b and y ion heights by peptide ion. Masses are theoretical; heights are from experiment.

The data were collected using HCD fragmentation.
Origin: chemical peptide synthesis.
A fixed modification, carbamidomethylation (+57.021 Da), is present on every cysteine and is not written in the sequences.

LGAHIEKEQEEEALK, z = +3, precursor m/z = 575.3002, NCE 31
147.113=100 y1+
171.113=43 b2+
260.197=18 y2+
331.234=16 y3+
379.209=30 b4+
460.277=10 y4+
492.293=11 b5+
552.283=32 y9++
589.319=22 y5+
616.804=13 y10++
621.336=25 b6+
632.812=15 b11++
673.346=48 y11++
697.333=28 b12++
718.362=35 y6+
732.852=60 b13++
741.875=30 y12++
777.394=22 y13++
805.905=35 y14++
846.420=24 y7+

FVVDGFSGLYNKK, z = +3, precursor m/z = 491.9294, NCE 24
147.113=2 y1+
247.144=18 b2+
275.208=1 y2+
333.203=1 y5++
346.213=1 b3+
361.713=1 y6++
389.251=1 y3+
405.229=1 y7++
461.239=1 b4+
478.764=1 y8++
507.274=15 y9++
518.261=1 b5+
552.314=4 y4+
564.788=20 y10++
614.322=100 y11++
663.856=13 y12++
665.398=1 y5+
722.420=4 y6+
809.452=6 y7+
956.520=1 y8+
1013.541=3 y9+
1128.568=2 y10+

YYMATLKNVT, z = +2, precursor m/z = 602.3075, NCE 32
120.066=100 y1+
327.134=83 b2+
458.174=10 b3+
461.272=24 y4+
574.356=18 y5+
746.441=30 y7+
877.481=34 y8+
985.481=21 b8+
1040.544=13 y9+

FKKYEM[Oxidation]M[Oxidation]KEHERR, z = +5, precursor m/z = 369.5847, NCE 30
166.114=28 y2++
175.119=53 y1+
199.779=7 y4+++
230.635=10 y3++
276.171=11 b2+
284.168=3 b4++
285.491=7 y6+++
299.164=98 y4++
331.220=19 y2+
334.503=12 y7+++
348.689=5 b5++
363.686=100 y5++
383.515=3 y8+++
427.733=63 y6++
501.251=7 y7++
523.582=6 y11+++
566.280=11 y12+++
597.322=5 y4+
639.290=5 y9++
696.372=3 b5+
720.822=4 y10++

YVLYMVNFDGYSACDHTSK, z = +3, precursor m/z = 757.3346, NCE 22
147.113=1 y1+
234.145=1 y2+
263.139=37 b2+
335.193=1 y3+
376.223=14 b3+
453.193=1 y8++
472.251=1 y4+
539.286=3 b4+
563.235=2 y10++
620.749=1 y11++
694.283=3 y12++
747.309=2 y6+
751.304=14 y13++
769.395=2 b6+
800.838=23 y14++
818.346=2 y7+
866.359=42 y15++
883.438=1 b7+
905.378=4 y8+
947.890=55 y16++
1004.432=100 y17++
1053.967=4 y18++
1125.463=4 y10+
1240.490=2 y11+
1387.558=2 y12+
1501.601=1 y13+

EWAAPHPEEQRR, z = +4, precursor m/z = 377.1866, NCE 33
175.119=24 y1+
230.143=7 y3++
272.144=2 y6+++
294.664=5 y4++
317.830=23 y7+++
350.181=33 y8+++
359.186=7 y5++
373.860=6 y9+++
397.539=3 y10+++
407.712=100 y6++
476.241=31 y7++
524.768=37 y8++
560.286=5 y9++
595.805=4 y10++
814.417=5 y6+